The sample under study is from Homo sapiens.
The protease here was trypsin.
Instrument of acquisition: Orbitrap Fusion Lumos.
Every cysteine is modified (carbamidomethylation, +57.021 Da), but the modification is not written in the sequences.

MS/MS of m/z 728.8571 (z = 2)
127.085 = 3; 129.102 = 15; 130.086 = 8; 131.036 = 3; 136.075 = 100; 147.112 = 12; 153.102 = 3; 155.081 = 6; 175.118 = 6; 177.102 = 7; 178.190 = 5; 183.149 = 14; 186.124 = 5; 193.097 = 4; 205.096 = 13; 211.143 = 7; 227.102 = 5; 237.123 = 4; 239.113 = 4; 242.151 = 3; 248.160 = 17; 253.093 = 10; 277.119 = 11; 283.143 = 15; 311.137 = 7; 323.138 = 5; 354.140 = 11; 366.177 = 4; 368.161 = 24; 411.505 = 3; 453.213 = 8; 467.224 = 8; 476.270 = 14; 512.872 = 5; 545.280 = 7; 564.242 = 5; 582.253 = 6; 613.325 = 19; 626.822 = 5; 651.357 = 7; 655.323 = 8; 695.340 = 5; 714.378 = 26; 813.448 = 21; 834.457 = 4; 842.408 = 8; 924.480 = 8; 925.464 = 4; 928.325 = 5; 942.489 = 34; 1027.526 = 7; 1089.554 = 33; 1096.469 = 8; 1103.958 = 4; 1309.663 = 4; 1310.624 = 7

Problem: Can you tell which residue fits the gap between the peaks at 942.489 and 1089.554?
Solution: Subtraction gives 147.065, which matches the residue mass of phenylalanine (F) (147.068).

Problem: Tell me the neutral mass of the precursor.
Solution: 1455.700 Da. Working: subtract the proton mass 1.00728 from the m/z, then multiply by 2.

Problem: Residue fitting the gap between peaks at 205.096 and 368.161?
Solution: It works out to 163.065, which fits tyrosine (Y) (residue mass 163.063).

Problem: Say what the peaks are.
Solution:
y1-H2O 129.102
y1-NH3 130.086
imm Y 136.075
y1 147.112
a2 177.102
b2 205.096
int TH 239.113
y2 248.160
int HD 253.093
int FE 277.119
int YF-CO 283.143
int YF 311.137
int THD 354.140
int HDI 366.177
b3 368.161
int EVTH 467.224
y4 476.270
y9^2 545.280
y5 613.325
y10^2 626.822
y11^2 655.323
y6 714.378
y7 813.448
y8-H2O 924.480
y8-NH3 925.464
y8 942.489
y9 1089.554
b9 1096.469
b11 1310.624

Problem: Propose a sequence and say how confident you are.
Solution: {"FGYFEVTHDITK": "99%"}

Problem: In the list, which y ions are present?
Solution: y1, y2, y4, y5, y6, y7, y8, y9, y10 and y11.

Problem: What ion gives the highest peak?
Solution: m/z 136.075 is assigned as imm Y, that is, the immonium ion of tyrosine.

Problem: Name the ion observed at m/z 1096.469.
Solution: Peak m/z 1096.469 -> b9: the first 9 residues (FGYFEVTHD), charge 1+.

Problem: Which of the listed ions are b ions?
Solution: b2, b3, b9 and b11.